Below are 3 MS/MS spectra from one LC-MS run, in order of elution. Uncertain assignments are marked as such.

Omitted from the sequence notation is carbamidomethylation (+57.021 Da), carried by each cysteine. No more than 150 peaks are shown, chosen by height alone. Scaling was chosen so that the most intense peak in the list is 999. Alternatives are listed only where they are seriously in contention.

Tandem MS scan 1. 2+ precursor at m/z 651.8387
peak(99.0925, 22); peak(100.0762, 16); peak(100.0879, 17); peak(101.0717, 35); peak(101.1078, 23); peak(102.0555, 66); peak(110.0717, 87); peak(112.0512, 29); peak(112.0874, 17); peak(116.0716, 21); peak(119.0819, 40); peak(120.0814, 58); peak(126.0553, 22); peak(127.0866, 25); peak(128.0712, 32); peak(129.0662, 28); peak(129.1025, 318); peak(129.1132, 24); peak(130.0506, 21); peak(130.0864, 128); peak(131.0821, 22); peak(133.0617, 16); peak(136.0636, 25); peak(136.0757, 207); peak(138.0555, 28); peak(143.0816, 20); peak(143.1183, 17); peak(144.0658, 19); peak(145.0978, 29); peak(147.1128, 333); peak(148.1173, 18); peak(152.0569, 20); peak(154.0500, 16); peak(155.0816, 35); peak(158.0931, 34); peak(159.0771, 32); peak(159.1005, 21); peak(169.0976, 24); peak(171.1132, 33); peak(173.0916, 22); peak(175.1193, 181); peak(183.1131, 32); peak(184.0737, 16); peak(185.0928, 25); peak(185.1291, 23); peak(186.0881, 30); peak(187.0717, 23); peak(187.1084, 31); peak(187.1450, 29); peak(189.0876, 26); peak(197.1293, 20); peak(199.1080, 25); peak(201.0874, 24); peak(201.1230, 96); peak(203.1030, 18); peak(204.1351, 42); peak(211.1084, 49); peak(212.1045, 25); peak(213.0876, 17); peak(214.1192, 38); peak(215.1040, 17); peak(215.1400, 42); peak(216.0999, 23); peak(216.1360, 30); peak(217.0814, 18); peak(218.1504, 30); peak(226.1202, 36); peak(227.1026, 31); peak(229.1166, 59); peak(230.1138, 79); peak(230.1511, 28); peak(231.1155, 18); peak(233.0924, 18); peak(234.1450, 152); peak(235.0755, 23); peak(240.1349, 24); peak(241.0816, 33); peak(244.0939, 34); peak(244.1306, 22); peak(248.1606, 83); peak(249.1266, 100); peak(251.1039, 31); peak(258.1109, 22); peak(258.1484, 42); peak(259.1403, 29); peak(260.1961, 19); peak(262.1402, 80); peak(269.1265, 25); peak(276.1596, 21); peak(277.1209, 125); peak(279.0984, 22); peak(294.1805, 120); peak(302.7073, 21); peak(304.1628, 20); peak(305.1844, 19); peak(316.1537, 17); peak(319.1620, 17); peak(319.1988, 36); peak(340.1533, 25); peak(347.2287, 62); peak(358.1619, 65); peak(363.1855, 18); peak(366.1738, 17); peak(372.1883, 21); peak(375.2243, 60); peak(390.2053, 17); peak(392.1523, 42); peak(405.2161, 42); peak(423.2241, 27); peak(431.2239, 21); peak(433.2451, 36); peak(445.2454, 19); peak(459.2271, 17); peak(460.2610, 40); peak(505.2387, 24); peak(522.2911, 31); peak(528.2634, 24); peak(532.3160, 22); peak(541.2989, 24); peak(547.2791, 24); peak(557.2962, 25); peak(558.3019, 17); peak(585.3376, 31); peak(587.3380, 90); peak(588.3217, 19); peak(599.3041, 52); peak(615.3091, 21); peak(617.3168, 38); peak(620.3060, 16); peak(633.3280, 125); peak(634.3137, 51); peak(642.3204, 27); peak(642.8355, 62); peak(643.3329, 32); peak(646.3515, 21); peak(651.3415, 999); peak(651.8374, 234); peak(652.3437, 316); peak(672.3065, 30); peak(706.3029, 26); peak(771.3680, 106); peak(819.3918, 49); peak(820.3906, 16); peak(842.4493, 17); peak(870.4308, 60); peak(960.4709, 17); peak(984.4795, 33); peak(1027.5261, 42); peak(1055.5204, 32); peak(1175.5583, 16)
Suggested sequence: EERDAAVVNATK, probability 0.80
Fragment ions: 101.1078 = immonium K, 102.0555 = a1, 112.0874 = immonium R-NH3, 129.1025 = y1-H2O, 129.1132 = immonium R, 130.0864 = y1-NH3, 147.1128 = y1, 148.1173 = y1 13C, 230.1511 = y2-H2O, 241.0816 = b2-H2O, 248.1606 = y2, 258.1109 = int. DAA, 319.1988 = y3, 433.2451 = y4, 528.2634 = b10^2, 532.3160 = y5, 642.8355 = precursor-H2O^2, 643.3329 = precursor-H2O^2 13C, 651.8374 = precursor^2, 652.3437 = precursor^2 13C, 672.3065 = b6, 771.3680 = b7, 870.4308 = b8, 984.4795 = b9, 1027.5261 = a10, 1055.5204 = b10

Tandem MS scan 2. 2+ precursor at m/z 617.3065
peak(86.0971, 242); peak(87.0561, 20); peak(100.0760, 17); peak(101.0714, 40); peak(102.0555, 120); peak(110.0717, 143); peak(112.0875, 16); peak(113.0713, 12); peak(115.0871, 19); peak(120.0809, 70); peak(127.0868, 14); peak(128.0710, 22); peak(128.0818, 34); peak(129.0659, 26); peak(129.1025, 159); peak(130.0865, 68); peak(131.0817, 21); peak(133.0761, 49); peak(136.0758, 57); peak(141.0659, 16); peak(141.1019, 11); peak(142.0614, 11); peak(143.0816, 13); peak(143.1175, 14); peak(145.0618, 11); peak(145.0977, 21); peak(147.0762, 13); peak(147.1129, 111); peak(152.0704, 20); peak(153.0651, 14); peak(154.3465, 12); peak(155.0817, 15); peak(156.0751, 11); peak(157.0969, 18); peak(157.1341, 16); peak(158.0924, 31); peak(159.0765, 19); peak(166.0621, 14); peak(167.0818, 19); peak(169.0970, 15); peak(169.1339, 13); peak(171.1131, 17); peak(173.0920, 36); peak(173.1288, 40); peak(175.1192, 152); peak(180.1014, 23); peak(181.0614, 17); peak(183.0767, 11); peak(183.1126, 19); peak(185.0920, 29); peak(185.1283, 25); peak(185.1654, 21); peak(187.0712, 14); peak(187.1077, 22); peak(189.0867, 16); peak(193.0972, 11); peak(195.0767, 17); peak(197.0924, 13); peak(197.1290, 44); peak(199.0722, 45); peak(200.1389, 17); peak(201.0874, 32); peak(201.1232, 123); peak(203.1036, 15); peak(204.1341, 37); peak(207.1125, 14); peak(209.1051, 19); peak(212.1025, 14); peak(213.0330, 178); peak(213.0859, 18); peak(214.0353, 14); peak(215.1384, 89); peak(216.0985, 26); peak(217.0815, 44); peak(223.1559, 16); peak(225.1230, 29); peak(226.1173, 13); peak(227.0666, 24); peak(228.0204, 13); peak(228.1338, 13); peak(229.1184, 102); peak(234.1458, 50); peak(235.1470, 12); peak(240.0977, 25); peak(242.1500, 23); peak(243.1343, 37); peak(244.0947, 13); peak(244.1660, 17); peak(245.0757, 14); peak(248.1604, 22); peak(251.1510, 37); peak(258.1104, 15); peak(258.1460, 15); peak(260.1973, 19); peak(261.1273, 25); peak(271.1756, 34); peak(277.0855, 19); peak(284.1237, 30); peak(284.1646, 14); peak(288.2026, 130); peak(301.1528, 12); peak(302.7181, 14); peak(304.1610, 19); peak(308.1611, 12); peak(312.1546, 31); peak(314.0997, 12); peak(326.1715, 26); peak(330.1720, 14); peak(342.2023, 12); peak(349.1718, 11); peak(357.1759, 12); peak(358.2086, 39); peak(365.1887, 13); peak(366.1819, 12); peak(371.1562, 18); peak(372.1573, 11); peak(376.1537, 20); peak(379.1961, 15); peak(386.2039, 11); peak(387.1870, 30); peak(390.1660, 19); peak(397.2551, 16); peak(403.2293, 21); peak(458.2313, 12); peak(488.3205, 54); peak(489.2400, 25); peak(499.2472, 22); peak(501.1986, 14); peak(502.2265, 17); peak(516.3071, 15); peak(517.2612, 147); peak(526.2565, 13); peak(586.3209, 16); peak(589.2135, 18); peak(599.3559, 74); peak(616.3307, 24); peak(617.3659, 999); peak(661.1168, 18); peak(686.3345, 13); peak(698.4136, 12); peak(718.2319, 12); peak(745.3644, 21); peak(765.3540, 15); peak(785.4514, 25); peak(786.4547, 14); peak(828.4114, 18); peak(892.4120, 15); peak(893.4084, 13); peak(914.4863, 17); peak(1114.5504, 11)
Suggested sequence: unknown

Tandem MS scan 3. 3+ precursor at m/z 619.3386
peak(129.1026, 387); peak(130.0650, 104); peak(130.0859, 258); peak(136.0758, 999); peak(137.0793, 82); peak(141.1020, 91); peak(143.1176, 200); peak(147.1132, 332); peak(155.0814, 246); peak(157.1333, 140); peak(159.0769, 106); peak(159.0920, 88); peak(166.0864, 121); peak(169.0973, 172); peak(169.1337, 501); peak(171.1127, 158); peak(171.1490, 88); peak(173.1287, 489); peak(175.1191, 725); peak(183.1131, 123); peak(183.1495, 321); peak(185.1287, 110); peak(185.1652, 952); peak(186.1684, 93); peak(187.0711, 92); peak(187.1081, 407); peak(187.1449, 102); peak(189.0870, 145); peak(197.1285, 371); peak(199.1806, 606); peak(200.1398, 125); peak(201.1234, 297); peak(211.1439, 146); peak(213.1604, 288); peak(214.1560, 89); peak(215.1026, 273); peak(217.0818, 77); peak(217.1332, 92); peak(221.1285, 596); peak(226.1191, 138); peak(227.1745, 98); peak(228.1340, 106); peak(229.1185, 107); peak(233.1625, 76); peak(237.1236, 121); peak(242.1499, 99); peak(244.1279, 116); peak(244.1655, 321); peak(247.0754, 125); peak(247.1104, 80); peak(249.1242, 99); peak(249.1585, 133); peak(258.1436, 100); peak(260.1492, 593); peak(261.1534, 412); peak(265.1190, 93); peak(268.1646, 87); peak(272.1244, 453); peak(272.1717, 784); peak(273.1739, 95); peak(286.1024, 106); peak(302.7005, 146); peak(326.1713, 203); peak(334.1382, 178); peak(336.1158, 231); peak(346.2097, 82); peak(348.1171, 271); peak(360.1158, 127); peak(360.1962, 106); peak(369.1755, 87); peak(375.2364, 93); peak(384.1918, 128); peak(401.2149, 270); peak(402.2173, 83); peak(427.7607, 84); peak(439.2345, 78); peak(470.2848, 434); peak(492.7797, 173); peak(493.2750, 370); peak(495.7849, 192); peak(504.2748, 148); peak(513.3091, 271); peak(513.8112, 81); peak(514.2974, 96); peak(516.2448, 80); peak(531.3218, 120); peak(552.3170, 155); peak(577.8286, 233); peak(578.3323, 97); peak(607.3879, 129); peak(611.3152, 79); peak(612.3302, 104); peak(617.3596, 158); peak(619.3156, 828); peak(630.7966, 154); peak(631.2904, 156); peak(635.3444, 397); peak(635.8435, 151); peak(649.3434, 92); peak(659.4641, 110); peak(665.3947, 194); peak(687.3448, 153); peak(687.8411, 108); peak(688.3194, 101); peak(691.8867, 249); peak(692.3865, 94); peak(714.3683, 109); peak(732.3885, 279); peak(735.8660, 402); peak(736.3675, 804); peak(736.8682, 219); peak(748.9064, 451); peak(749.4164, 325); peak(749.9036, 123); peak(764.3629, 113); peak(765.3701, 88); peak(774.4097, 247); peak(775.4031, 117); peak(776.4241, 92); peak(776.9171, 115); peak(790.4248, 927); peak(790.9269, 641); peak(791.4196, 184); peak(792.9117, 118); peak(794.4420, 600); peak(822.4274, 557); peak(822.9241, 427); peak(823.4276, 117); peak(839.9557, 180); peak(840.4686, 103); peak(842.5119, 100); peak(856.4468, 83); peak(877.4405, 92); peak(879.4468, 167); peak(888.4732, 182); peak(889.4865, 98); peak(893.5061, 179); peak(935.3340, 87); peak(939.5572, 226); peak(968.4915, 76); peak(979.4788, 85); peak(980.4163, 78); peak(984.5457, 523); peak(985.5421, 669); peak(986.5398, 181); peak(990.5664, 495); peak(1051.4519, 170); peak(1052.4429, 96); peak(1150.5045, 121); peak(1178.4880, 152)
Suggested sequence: LVM[+15.9949]NLDEIREILPER, probability 0.98
Fragment ions: 175.1191 = y1, 185.1652 = a2, 186.1684 = a2 13C, 213.1604 = b2, 360.1962 = b3, 384.1918 = y3-NH3, 401.2149 = y3, 402.2173 = y3 13C, 513.3091 = y8^2, 513.8112 = y8^2 13C, 514.2974 = y4, 577.8286 = y9^2, 578.3323 = y9^2 13C, 635.3444 = y10^2, 635.8435 = y10^2 13C, 691.8867 = y11^2, 692.3865 = y11^2 13C, 748.9064 = y12^2, 776.9171 = b13^2, 790.4248 = y13-CH4SO^2, 790.9269 = y13-CH4SO^2 13C, 822.4274 = y13^2, 822.9241 = y13^2 13C, 823.4276 = y13^2 13C2
Looks chimeric with: QITSISIEPGVDIEVTR, charge 3, m/z 619.67; its peaks: 242.1499 = b2, 375.2364 = y3, 504.2748 = y4, 617.3596 = y5, 732.3885 = y6

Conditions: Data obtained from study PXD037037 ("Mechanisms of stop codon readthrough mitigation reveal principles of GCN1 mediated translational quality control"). Species in the dataset: Caenorhabditis elegans and Homo sapiens. Peptides were produced with trypsin as the protease. Data were collected with HCD fragmentation on Q Exactive HF.